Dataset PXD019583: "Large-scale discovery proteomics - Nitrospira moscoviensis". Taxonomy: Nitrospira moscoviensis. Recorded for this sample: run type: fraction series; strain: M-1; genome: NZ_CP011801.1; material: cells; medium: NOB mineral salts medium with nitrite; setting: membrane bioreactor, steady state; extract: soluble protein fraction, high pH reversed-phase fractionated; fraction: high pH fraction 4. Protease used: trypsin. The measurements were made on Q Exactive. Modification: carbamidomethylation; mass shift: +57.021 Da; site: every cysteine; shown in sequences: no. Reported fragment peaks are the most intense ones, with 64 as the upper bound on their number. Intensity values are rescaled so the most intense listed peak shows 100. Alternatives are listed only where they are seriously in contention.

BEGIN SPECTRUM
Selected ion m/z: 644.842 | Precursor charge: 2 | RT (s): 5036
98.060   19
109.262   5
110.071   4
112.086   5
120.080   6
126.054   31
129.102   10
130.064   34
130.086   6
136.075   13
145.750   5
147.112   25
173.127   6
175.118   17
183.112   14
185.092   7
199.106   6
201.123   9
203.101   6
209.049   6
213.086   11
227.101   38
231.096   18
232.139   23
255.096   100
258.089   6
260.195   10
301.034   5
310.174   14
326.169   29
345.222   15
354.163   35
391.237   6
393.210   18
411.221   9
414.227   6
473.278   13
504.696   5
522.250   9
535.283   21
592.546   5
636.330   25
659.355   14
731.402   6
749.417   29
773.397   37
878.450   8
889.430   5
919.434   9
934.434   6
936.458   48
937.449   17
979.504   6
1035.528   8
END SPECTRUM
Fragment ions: 129.102 is y1-H2O | 130.086 is y1-NH3 | 147.112 is y1 | 183.112 is a2 | 260.195 is y2 | 310.174 is b3 | 391.237 is y3 | 393.210 is b4-H2O | 411.221 is b4 | 522.250 is b5-H2O | 535.283 is y5 | 636.330 is y6 | 731.402 is y7-H2O | 749.417 is y7 | 878.450 is y8 | 979.504 is y9
Proposed peptides:
- [-17.0265]-QVVTELTGSMIK (secure, 99%)
PTMs: cyclisation to pyroglutamate on the N-terminus; Formula: C56H97N13O19S; Share of listed intensity explained: 26%; Bond coverage: 8 of 11; Protein: Putative Response regulator, CheY like (Modular protein) (NITMOv2_2469, A0A0K2GE55); Location: 275-286; Species: Nitrospira moscoviensis; Residues whose order the peaks leave open: Q1-V3, G8-S9